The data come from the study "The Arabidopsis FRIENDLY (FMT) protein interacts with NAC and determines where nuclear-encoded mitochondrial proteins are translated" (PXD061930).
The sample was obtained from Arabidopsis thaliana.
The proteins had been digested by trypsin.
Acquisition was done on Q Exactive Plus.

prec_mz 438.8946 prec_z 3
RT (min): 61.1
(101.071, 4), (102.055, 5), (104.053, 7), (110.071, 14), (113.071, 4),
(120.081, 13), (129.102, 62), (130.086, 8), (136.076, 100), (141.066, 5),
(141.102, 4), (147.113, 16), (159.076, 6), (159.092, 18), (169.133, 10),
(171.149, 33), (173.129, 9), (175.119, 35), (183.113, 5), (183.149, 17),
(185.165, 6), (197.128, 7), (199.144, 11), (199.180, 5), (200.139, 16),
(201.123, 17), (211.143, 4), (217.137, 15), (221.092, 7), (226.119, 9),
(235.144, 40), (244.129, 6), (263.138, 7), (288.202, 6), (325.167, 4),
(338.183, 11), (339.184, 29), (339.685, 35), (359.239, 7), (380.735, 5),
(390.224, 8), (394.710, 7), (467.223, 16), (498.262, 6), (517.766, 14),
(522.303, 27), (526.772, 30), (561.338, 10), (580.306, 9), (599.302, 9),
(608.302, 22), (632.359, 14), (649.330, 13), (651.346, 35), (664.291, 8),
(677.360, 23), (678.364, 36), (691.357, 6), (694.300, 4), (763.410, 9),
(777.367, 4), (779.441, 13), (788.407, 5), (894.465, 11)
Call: VYGTDKEYALR
Confidence: very strong, 99%
Formula: C59H91N15O19; Share of listed intensity explained: 39%; Cleavages seen: 10 of 10; Measured neutral mass: 1313.662 Da; Order not fixed by the main ion series: none
Peak assignments: 102.06 -> imm(E); 136.08 -> imm(Y); 175.12 -> y1; 235.14 -> a2; 263.14 -> b2; 288.20 -> y2; 359.24 -> y3; 390.22 -> y6++; 498.26 -> y8++; 517.77 -> y9-H2O++; 522.30 -> y4; 526.77 -> y9++; 599.30 -> y10-H2O++; 608.30 -> y10++; 651.35 -> y5; 779.44 -> y6; 894.47 -> y7